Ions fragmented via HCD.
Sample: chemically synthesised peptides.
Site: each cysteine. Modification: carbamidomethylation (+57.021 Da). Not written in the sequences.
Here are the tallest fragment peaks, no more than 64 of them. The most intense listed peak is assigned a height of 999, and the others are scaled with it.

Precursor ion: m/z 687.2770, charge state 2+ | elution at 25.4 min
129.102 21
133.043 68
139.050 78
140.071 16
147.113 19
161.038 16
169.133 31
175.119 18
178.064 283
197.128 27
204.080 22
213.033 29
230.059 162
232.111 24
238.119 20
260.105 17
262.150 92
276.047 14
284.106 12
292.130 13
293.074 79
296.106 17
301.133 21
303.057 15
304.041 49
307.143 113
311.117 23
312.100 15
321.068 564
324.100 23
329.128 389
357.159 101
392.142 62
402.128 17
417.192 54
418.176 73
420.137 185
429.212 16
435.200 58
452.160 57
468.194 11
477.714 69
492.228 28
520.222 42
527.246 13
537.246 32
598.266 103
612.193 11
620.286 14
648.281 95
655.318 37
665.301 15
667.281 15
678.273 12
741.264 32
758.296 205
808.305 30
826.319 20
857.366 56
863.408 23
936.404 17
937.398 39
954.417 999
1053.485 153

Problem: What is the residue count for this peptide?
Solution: Its length is 10 residues.

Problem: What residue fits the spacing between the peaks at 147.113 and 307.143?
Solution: A difference of 160.030 is observed; it matches cysteine (C) with carbamidomethylation, residue mass 160.031.

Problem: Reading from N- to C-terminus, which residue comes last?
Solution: Lysine, K.

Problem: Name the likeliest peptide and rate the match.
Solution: {"CCVPVCYQCK": "99%"}

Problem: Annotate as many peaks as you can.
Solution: 954.417 [y7], 321.068 [b2], 758.296 [y5], 420.137 [b3], 1053.485 [y8], 307.143 [y2], 598.266 [y4], 357.159 [internal CVP], 648.281 [internal PVCYQ], 293.074 [a2], 418.176 [y3-17], 477.714 [y7^2], 133.043 [a1], 392.142 [a3], 435.200 [y3], 452.160 [internal CYQ], 857.366 [y6], 417.192 [y3-18], 520.222 [internal PVCY], 937.398 [y7-17], 741.264 [y5-17], 169.133 [internal VP-28], 197.128 [internal VP], 232.111 [internal CV-28], 324.100 [internal CY], 129.102 [y1-18], 147.113 [y1], 296.106 [internal CY-28], 260.105 [internal CV], 402.128 [b3-18], 303.057 [b2-18], 527.246 [y8^2], 292.130 [internal YQ], 678.273 [precursor-18^2], 612.193 [internal CYQC]